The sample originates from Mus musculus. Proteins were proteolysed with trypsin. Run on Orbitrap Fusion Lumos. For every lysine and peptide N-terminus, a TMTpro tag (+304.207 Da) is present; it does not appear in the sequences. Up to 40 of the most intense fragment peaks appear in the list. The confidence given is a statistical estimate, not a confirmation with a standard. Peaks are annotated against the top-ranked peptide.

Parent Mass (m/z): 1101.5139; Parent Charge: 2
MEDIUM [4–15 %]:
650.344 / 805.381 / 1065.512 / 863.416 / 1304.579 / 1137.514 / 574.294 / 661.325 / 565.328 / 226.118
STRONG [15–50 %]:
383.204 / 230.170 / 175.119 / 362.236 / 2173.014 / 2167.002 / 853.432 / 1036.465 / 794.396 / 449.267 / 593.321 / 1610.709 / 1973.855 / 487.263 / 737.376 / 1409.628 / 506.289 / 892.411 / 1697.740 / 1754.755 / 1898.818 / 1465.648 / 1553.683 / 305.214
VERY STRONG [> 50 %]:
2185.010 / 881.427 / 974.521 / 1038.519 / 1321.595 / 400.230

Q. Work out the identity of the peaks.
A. y1 +R 175.12, y4 +PGA 400.23, y5 +S 487.26, y6 +S 574.29, y7 +S 661.33, y9 +GS 805.38, y10 +S 892.41, y12 +GS 1036.47, y13 +T 1137.51, y15 +PS 1321.60, y17 +GS 1465.65, b1 +G 362.24, b2 +S 449.27, b3 +G 506.29, b4 +S 593.32, b5 +G 650.34, b6 +S 737.38, b7 +G 794.40, b8 +S 881.43, b10 +PS 1065.51, y4-NH3 383.20, y15-NH3 1304.58, b8-H2O 863.42, b17-H2O 1610.71, b18-H2O 1697.74, a4 565.33, a8 853.43, PGA internal 226.12, cleaved tag 305.21

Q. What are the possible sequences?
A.
#1 GSGSGSGSPSTGSSGSSSSPGAR | almost certain

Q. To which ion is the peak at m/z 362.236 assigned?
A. m/z 362.236, ion b1, the first residue (G), charge 1+.

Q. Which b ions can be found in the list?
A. b1, b2, b3, b4, b5, b6, b7, b8 and b10.

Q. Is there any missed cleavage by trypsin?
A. The peptide contains none.

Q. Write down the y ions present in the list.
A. y1, y4, y5, y6, y7, y9, y10, y12, y13, y15 and y17.